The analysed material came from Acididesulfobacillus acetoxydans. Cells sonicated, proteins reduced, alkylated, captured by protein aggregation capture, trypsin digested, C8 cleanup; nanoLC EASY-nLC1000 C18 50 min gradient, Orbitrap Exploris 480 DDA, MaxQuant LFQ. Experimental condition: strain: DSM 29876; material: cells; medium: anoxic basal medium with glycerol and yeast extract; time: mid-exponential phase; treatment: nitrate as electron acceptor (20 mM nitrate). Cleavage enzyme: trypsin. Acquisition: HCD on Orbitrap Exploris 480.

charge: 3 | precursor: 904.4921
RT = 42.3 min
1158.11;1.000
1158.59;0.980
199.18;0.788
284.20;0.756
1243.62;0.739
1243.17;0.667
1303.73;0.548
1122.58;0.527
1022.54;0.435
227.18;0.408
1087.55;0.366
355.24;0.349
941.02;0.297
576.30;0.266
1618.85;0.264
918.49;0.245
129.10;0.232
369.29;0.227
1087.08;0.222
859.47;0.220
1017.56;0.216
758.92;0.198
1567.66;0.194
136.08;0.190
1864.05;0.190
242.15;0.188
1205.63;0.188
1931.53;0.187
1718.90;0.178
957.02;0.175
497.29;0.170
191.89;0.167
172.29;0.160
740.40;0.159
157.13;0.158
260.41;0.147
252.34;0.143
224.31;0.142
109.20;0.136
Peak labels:
ion	m/z
y1-H2O	129.10
imm(Y)	136.08
a2	199.18
b2	227.18
internal QL	242.15
b3	284.20
internal LGIA	355.24
y6	576.30
y17++	859.47
y9	918.49
y18++	941.02
y10	1017.56
y19++	1022.54
y20++	1087.08
y21++	1122.58
y22++	1158.11
y23-H2O++	1205.63
y24++	1243.17
y13	1303.73
y16	1618.85
Matches:
1) ILGIAAEYYVDTVTGKVTQLEVSGGK: 90%
Elemental formula: C122H199N29O40 | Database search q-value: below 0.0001